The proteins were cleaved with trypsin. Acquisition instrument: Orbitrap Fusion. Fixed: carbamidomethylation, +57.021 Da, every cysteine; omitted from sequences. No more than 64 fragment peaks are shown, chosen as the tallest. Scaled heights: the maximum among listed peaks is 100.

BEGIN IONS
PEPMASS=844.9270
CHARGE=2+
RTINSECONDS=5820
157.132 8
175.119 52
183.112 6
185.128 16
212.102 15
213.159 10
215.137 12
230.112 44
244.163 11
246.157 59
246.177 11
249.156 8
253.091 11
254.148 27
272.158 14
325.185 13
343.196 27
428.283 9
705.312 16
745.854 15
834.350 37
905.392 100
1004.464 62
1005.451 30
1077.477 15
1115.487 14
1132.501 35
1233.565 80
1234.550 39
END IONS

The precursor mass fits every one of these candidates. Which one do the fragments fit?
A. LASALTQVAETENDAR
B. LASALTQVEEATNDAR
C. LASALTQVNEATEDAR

(A)
Number of matched b and y ions: 11 for A, 9 for B and 9 for C.

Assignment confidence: 0.99
Fragment matches: 175.119 (y1+ +R), 246.157 (y2+ +A), 705.312 (y6+), 834.350 (y7+ +E), 905.392 (y8+ +A), 1004.464 (y9+ +V), 1132.501 (y10+ +Q), 1233.565 (y11+ +T), 185.128 (b2+ +LA), 272.158 (b3+ +S), 343.196 (b4+ +A), 1115.487 (y10-NH3+), 254.148 (b3-H2O+), 325.185 (b4-H2O+), 157.132 (a2+), 244.163 (a3+), 212.102 (int. TQ-H2O), 215.137 (int. LT), 230.112 (int. TQ)